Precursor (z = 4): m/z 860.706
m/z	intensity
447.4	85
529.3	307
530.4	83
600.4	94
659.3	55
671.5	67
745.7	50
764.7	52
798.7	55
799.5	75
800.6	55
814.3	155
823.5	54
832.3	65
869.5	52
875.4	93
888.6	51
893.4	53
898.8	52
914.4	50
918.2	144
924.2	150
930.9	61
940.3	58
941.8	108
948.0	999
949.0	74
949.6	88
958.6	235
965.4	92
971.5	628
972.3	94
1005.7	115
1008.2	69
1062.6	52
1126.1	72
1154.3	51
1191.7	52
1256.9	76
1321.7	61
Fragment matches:
- 948.0: b25 3+
- 971.5: b26 3+
- 529.3: y5
- 814.3: b14-H2O 2+
- 924.2: b24 3+
- 1005.7: y19 2+
- 600.4: y6
- 875.4: b23-H2O 3+
- 965.4: y27 3+ or b26-H2O 3+
- 530.4: y5 isotope
- 1256.9: b22 2+
- 799.5: y8
- 671.5: y7
- 798.7: y15 2+
- 659.3: b11 2+
- 898.8: y17 2+
Top candidate: YRINTLEEQLGLLTSIVDTHNTEQAAPSGLR (probable)
Mods: none; Formula: C148H243N43O51; Theoretical neutral mass: 3438.7743 Da; Share of listed intensity explained: 63%; Cleavages seen: 9 of 30; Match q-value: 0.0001; Organism: Homo sapiens

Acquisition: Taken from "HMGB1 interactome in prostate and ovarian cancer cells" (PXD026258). The analysed material came from Homo sapiens. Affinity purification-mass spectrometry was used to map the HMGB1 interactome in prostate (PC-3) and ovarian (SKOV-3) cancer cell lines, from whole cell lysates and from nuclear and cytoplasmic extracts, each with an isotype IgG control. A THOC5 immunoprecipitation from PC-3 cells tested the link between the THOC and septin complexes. The sample: material: cancer cells. Proteins were digested with trypsin. Precursors were fragmented using CID; instrument: LTQ Orbitrap Velos. Fragment m/z values are accurate only to about 0.5.